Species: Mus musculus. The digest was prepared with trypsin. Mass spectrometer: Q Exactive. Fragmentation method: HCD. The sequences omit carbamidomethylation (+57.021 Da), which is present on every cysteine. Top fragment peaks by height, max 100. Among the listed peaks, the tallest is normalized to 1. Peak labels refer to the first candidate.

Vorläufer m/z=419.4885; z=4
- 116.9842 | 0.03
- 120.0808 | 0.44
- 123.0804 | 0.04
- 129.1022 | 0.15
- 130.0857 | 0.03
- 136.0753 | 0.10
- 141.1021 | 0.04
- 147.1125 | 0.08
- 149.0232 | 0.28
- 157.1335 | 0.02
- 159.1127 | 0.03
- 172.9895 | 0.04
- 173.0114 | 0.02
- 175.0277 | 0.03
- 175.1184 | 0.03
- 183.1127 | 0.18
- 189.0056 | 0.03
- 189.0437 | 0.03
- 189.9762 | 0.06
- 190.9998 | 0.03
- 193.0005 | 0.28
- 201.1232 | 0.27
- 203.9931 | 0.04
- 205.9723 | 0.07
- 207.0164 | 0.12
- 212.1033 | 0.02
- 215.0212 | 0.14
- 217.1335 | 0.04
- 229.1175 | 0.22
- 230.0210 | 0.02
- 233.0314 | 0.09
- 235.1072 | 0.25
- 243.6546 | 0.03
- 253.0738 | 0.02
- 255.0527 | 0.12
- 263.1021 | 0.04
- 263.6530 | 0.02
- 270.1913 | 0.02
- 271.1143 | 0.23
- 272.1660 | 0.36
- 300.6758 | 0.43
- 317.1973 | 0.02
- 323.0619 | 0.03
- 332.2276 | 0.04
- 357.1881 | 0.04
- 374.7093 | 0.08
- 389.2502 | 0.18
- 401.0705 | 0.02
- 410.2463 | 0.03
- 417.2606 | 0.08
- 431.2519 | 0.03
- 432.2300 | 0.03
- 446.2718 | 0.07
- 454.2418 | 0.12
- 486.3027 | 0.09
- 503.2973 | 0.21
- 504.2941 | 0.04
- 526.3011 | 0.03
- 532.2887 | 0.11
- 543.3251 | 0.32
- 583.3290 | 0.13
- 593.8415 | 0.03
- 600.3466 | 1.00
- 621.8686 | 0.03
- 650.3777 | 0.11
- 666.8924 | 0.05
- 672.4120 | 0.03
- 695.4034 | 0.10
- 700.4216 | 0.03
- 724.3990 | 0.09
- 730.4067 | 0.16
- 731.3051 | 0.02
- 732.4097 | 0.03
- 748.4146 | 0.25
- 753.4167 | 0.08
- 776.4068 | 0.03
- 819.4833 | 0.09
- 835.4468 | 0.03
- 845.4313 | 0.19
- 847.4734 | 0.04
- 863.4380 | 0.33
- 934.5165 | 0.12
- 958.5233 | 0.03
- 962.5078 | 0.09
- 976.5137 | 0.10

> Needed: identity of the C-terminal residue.
Lysine (K).

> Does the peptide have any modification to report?
Yes. What should be reported: a diglycine remnant of ubiquitin on K12.

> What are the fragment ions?
- 120.0808: Imm-F
- 129.1022: y1-18
- 130.0857: y1-17
- 147.1125: y1
- 201.1232: a2
- 229.1175: b2
- 300.6758: y4^2
- 389.2502: y2
- 417.2606: int. FLR
- 454.2418: int. PNK[+114.0429]
- 503.2973: y3
- 532.2887: int. DFLR
- 593.8415: y9^2
- 600.3466: y4
- 650.3777: y10^2
- 958.5233: b8-18
- 976.5137: b8

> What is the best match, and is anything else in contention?
LDFLRPFSVPNK[+114.0429]K (0.99)

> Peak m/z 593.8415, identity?
m/z: 593.8415 | Ion: y9^2 | Description: the last 9 residues (RPFSVPNKK), charge 2+

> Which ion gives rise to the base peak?
Assignment for m/z 600.3466: y4, i.e. the last 4 residues (PNKK), charge 1+.

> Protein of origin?
Proteasome subunit beta type-7 (Psmb7, P70195), residues 226 to 238.

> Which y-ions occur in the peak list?
y1, y2, y3, y4, y9 and y10.